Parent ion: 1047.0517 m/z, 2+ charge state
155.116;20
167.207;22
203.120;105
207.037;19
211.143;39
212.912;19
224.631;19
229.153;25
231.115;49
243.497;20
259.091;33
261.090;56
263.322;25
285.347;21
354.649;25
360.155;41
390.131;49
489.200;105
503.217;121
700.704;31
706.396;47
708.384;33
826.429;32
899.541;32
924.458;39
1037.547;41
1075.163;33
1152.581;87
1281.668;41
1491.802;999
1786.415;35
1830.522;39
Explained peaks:
| m/z | ion |
|---|---|
| 203.12 | a_2 |
| 211.14 | internal-LP |
| 231.12 | b_2 |
| 259.09 | internal-EE |
| 261.09 | internal-ME |
| 360.16 | b_3 |
| 390.13 | internal-MEE |
| 489.20 | b_4 |
| 503.22 | internal-MEEL |
| 708.38 | y_6 |
| 924.46 | y_8 |
| 1037.55 | y_9 |
| 1281.67 | y_11 |
| 1491.80 | y_13 |
Likeliest peptide: VMEELPLMLLSEFSLVDK
Match confidence: 90%
Formula: C95H157N19O29S2; Theoretical neutral mass: 2092.0836 Da; Share of listed intensity explained: 76%; Cleavages seen: 8 of 17; Source protein: E3 ubiquitin-protein ligase RNF213 (RNF213, Q63HN8); Position in protein: 1760-1777; Protein's organism: Homo sapiens; Precursor neutral mass: 2092.089 Da; Residues the ladder does not order: V1-M2, P6-L7, M8-L9, S11-E12, F13-K18

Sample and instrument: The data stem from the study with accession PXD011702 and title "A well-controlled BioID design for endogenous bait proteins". The sample was sourced from Homo sapiens. HCT116 cells, doxorubicin 1 µM and biotin 50 µM for 24 h, RIPA lysis, streptavidin bead enrichment of biotinylated proteins, on-bead trypsin digestion, label-free LC-MS/MS on Q Exactive (HCD). Conditions of this sample: strain: HCT116; material: cells; treatment: doxorubicin and biotin; dose: doxorubicin 1 µM; biotin 50 µM; time: 24 h; medium: McCoy's 5A with dialyzed FBS; extract: streptavidin enrichment of biotinylated proteins. Proteolysis was carried out with trypsin. Spectra from Q Exactive. Multiply charged fragments may be listed at their singly charged m/z, since the data were charge-deconvoluted.